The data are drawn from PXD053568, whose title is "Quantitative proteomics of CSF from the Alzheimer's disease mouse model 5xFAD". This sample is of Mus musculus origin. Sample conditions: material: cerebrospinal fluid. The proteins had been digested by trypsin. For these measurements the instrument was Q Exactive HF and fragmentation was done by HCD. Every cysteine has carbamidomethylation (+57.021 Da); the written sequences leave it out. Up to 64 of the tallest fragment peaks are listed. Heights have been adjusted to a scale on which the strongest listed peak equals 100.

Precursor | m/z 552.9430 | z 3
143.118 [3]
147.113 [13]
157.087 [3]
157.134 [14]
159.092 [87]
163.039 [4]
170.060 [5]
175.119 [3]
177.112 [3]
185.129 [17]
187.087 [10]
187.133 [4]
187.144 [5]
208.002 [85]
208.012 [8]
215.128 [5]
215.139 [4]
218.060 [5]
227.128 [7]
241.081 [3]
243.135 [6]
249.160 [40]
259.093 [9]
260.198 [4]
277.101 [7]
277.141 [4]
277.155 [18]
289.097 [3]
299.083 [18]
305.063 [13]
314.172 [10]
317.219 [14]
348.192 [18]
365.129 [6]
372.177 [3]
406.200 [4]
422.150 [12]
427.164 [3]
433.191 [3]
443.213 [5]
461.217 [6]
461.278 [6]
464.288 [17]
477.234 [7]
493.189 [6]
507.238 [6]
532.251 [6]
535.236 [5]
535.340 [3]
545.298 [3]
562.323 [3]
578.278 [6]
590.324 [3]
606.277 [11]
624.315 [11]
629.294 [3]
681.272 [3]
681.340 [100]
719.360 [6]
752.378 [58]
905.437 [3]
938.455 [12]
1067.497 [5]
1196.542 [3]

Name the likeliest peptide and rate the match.
YIALEEWAGCFGIK
Certainty: very high, 99%
Other possibilities: none

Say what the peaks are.
147.113 → y1
157.134 → internal IA-28
159.092 → immonium W
185.129 → internal IA
215.139 → internal LE-28
218.060 → internal GC
241.081 → internal EE-18
243.135 → internal LE
249.160 → a2
259.093 → internal EE
260.198 → y2
277.155 → b2
289.097 → internal AGC
314.172 → internal ALE
317.219 → y3
348.192 → b3
365.129 → internal GCF
372.177 → internal LEE
422.150 → internal GCFG
443.213 → internal ALEE
461.217 → y8-17^2
461.278 → b4
464.288 → y4
562.323 → a5
590.324 → b5
624.315 → y5
681.340 → y6
719.360 → b6
752.378 → y7
905.437 → b7
938.455 → y8
1067.497 → y9
1196.542 → y10

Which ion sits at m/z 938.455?
Ion y8 is the peak at m/z 938.455: the last 8 residues (WAGCFGIK), charge 1+.